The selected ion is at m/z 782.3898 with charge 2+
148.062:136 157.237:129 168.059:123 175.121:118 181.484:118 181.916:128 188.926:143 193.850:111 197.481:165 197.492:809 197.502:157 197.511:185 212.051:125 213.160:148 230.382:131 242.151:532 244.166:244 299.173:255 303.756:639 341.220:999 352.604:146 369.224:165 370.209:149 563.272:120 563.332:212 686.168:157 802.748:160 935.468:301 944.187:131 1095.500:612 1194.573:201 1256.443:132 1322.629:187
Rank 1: LQGAVC[+57.0215]GGNSGPPPPR [99%]
Formula: C65H106N22O21S
Calculated mass: 1562.7624 Da
Cleavages seen: 8 of 15
Neutral mass: 1562.765 Da
Stretches of unproven order: L1-Q2, G7-G11
What each peak is: y1 (175.121); b2 (242.151); b3 (299.173); y3 (369.224); b4 (370.209); y5 (563.332); y10 (935.468); y11 (1095.500); y12 (1194.573); y14 (1322.629)

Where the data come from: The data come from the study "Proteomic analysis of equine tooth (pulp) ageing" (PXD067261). Sample: Equus caballus. Conditions of this sample: material: dental pulp of cheek tooth; extract: guanidine hydrochloride extract. Proteolysis: trypsin. Mass spectrometer: Q Exactive HF.